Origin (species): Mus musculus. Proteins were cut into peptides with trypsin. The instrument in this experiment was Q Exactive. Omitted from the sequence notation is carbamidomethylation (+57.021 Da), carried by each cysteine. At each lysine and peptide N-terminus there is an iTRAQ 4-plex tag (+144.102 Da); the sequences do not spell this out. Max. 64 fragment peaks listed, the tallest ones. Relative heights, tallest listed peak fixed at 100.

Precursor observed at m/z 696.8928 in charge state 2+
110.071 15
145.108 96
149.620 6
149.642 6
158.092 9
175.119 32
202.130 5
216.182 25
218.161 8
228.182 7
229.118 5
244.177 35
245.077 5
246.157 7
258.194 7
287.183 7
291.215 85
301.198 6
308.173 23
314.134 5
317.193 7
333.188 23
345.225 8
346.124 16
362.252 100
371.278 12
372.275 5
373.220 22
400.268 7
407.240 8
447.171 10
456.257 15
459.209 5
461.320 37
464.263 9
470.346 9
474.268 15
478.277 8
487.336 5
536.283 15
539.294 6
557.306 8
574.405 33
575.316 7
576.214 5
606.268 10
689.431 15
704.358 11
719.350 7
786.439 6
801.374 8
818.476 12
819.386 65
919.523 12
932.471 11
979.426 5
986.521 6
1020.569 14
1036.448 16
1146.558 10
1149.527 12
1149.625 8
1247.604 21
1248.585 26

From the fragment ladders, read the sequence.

Converting the precursor at m/z 696.8928 (2+) to neutral mass gives 1391.771 Da.

y series, C-terminal residue first, counted from water plus a proton (19.018):
y1 291.215: +272.197 = K(+144.10)
y2 362.252: +71.037 = A
y3 461.320: +99.068 = V
y4 574.405: +113.085 = L/I
y5 689.431: +115.026 = D
y6 818.476: +129.045 = E
y7 919.523: +101.047 = T
y8 1020.569: +101.046 = T
Interval from the last y ion to the full peptide (MH+): 372.21 = a mass that would fit D + L/I, or E + V, or M + P, after taking off the terminal +144.10

Beginning at a proton (1.007), read the b ions from the N-terminus:
b1 244.177: +243.170 = V with the terminal +144.10
b2 373.220: +129.043 = E
b3 474.268: +101.048 = T
b4 575.316: +101.048 = T
b5 704.358: +129.042 = E
b6 819.386: +115.028 = D
b7 932.471: +113.085 = L/I
Spacing between the final b ion and MH+ minus water: 442.30 = an open gap

The matching peptide is VETTEDLVAK; 1391.775 Da is its calculated mass. Telling L from I takes more than these masses.

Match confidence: 99%
Peak identities:
362.252 y2
145.108 intact tag
291.215 y1
819.386 b6
461.320 y3
244.177 b1
574.405 y4
216.182 a1
373.220 b2
346.124 internal-TED
456.257 b3-H2O
474.268 b3
689.431 y5
1020.569 y8
818.476 y6
919.523 y7
932.471 b7
704.358 b5
447.171 internal-TTED
557.306 b4-H2O
801.374 b6-H2O
575.316 b4
459.209 internal-TEDL
245.077 internal-ED
229.118 internal-DL